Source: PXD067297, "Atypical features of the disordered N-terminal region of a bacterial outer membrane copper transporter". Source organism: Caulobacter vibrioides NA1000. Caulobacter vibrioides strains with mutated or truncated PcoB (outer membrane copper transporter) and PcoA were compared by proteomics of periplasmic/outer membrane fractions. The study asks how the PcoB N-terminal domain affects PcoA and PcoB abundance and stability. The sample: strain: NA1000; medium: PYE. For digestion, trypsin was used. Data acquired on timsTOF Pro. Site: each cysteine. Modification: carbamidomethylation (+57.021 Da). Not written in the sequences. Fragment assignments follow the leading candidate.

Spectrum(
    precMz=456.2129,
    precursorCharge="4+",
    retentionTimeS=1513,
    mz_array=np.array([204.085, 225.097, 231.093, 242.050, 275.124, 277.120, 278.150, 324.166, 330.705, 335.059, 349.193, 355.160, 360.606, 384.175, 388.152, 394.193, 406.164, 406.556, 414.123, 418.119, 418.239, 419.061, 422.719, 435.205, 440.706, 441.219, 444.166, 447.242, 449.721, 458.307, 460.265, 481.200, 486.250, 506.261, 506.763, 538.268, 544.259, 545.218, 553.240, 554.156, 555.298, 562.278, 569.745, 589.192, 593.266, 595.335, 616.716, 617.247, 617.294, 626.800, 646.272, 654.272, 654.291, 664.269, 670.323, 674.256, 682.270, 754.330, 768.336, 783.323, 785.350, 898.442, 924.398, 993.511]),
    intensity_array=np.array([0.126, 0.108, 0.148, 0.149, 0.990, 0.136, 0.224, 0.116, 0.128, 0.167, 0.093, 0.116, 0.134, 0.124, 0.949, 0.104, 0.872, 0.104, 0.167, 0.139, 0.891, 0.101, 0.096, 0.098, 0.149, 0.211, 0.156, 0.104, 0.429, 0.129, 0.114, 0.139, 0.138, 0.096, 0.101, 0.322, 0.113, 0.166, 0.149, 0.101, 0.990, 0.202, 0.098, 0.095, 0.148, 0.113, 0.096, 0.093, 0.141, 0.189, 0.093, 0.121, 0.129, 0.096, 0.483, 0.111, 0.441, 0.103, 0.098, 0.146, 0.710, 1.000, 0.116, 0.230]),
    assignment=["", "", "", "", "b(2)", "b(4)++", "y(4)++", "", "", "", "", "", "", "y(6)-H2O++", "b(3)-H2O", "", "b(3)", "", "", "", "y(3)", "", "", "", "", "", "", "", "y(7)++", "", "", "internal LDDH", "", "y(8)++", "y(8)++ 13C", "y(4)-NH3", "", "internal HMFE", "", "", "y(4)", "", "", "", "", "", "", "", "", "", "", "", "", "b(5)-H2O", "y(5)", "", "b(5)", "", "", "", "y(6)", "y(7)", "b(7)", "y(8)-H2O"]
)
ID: HHMFEEILDDHKDR (0.99)
Elemental formula: C78H116N24O25S
Mass error: -2.1 ppm
Share of listed intensity explained: 64%
Bond coverage: 10 of 13
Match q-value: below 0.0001
From protein: Pyruvate, phosphate dikinase (CCNA_01538, A0A0H3C7L8)
Cleavage: one end was not made by the enzyme
Stretches of unproven order: K12-R14